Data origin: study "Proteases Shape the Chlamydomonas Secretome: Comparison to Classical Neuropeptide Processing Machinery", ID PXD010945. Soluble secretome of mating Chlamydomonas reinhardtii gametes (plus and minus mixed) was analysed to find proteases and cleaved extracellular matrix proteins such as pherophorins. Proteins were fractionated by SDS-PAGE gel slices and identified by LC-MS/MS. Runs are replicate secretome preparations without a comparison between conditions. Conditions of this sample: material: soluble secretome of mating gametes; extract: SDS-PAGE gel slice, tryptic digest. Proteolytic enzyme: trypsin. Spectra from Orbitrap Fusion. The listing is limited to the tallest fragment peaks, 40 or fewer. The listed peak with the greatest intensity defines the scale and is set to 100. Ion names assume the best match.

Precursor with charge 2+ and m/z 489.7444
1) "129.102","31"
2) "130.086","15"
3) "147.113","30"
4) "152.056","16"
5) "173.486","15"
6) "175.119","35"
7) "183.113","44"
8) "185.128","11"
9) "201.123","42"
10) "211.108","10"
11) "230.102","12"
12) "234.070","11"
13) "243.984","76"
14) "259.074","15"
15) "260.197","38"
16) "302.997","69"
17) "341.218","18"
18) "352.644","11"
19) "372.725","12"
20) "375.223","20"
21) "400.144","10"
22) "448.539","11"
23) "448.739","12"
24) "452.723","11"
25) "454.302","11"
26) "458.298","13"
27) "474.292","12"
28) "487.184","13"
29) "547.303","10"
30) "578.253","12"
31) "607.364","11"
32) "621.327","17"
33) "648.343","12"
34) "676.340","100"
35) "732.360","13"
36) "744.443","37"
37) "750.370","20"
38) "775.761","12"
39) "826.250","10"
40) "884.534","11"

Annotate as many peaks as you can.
{"a2+": 201.123, "y2+": 260.197, "y1-H2O+": 129.102, "y1+": 147.113, "y3+": 375.223, "y6+": 750.370, "y5+": 621.327, "y1-NH3+": 130.086, "y6-H2O+": 732.360, "b4-H2O+": 487.184, "y4+": 474.292, "b2-H2O+": 211.108}

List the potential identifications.
EVEM[Oxidation]VDIK
Reliability: almost certain, 99%
Alternative assignments: nothing close

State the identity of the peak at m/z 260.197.
m/z 260.197, ion y2+, the last 2 residues (IK), charge 1+.

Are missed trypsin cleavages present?
Missed sites: 0.

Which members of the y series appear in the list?
y1, y2, y3, y4, y5 and y6.

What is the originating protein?
Nucleoside diphosphate kinase (CHLRE_12g558700v5, A8JGW5), residues 34 to 41.